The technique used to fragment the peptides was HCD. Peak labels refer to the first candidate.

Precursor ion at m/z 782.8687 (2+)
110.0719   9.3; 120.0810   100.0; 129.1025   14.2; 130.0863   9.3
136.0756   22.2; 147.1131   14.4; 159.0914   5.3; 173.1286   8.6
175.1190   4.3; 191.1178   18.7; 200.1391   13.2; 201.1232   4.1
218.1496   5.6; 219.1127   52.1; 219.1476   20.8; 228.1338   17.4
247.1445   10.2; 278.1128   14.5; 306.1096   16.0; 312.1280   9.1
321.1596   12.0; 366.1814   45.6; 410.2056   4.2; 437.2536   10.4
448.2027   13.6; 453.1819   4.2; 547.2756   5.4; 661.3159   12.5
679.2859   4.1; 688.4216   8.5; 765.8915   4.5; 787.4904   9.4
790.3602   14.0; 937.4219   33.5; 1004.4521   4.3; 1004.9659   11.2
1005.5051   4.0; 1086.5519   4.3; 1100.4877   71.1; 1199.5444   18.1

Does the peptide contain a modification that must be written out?
Nope.

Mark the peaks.
147.1131 y1 +K | 218.1496 y2 +A | 448.2027 y4 +DD | 547.2756 y5 +V | 661.3159 y6 +N | 790.3602 y7 +E | 937.4219 y8 +F | 1100.4877 y9 +Y | 1199.5444 y10 +V | 219.1127 b2 +FA | 366.1814 b3 +F | 129.1025 y1-H2O | 130.0863 y1-NH3 | 200.1391 y2-H2O | 201.1232 y2-NH3 | 191.1178 a2 | 219.1476 int(FV-CO) | 247.1445 int(FV) | 410.2056 int(FVY) | 120.0810 imm F | 136.0756 imm Y

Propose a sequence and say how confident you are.
FAFVYFENVDDAK (confident, 99%)

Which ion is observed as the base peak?
The signal at m/z 120.0810 corresponds to imm F, namely the immonium ion of phenylalanine.